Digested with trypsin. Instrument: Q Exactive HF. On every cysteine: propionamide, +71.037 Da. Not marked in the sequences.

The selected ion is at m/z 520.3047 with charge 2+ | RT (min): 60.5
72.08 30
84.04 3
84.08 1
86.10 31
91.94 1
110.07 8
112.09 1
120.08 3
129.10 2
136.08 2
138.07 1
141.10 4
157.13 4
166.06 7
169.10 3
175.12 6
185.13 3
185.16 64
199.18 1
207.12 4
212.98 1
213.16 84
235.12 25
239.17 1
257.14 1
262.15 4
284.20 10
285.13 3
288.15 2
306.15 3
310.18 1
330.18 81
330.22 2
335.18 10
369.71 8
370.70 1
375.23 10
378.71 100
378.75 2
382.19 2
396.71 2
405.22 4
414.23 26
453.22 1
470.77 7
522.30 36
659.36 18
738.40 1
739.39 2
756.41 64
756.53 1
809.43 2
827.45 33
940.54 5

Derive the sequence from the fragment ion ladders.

In neutral form, the 2+ precursor at m/z 520.3047 has a mass of 1038.595 Da.

Stepping through the y ions from the C-terminus, beginning from water plus a proton (19.018):
y1 175.12: +156.10 = R
y2 262.15: +87.03 = S
y3 375.23: +113.08 = L/I
y4 522.30: +147.07 = F
y5 659.36: +137.06 = H
y6 756.41: +97.05 = P
y7 827.45: +71.04 = A
y8 940.54: +113.09 = L/I
Taking the last y ion from MH+ leaves 99.06 = V

b-ion ladder, read starting at the N-terminus, from a single proton (1.007):
b2 213.16: +212.15 = tentatively L/I + V, order unknown
b3 284.20: +71.04 = A

The matched peptide is VLAPHFLSR, calculated mass 1038.597 Da. Caveat: nothing in these steps tells L from I.

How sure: secure, 99%
Labelled peaks: 175.12: y1, 262.15: y2, 375.23: y3, 522.30: y4, 659.36: y5, 330.18: y5²⁺, 756.41: y6, 378.71: y6²⁺, 827.45: y7, 414.23: y7²⁺, 940.54: y8, 470.77: y8²⁺, 213.16: b2, 284.20: b3, 738.40: y6-H2O, 739.39: y6-NH3, 369.71: y6-H2O²⁺, 809.43: y7-H2O, 405.22: y7-H2O²⁺, 185.16: a2, 141.10: int AP-CO, 157.13: int LA-CO, 169.10: int AP, 185.13: int LA, 207.12: int PH-CO, 235.12: int PH, 257.14: int HF-CO, 285.13: int HF, 306.15: int APH, 382.19: int PHF, 453.22: int APHF, 72.08: immonium V, 86.10: immonium L/I, 110.07: immonium H, 112.09: immonium R-NH3, 120.08: immonium F